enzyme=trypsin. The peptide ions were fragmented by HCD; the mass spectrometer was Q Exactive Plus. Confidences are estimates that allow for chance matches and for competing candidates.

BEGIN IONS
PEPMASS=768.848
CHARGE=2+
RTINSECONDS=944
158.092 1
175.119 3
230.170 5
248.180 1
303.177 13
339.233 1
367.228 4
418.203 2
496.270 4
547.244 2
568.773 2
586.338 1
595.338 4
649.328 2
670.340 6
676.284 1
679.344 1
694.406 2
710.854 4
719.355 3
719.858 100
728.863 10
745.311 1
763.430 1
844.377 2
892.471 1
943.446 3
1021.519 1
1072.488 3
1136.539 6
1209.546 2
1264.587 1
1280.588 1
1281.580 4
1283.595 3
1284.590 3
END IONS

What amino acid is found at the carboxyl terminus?
Arginine, i.e. R.

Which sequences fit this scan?
[TMT6plex]-HEVVS[Phospho]EEDAGR
Est. probability: 99%

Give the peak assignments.
m/z 158.092: y1-NH3
m/z 175.119: y1
m/z 230.170: whole tag
m/z 303.177: y3
m/z 339.233: a1
m/z 367.228: b1
m/z 418.203: y4
m/z 496.270: b2
m/z 547.244: y5
m/z 568.773: b8-H3PO4 2+
m/z 595.338: b3
m/z 676.284: y6
m/z 694.406: b4
m/z 719.858: p-H3PO4 2+
m/z 745.311: y7-H3PO4
m/z 763.430: b5-H3PO4
m/z 844.377: y8-H3PO4
m/z 892.471: b6-H3PO4
m/z 943.446: y9-H3PO4
m/z 1021.519: b7-H3PO4
m/z 1072.488: y10-H3PO4
m/z 1136.539: b8-H3PO4
m/z 1264.587: b10-H3PO4

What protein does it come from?
ubiquitinyl hydrolase 1 (usp9, A0A8M2BF50), residues 2486 to 2496.

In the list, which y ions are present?
y1, y3, y4, y5 and y6.

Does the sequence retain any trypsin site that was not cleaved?
None.

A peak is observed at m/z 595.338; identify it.
m/z 595.338 corresponds to b3, i.e. the first 3 residues (HEV), charge 1+.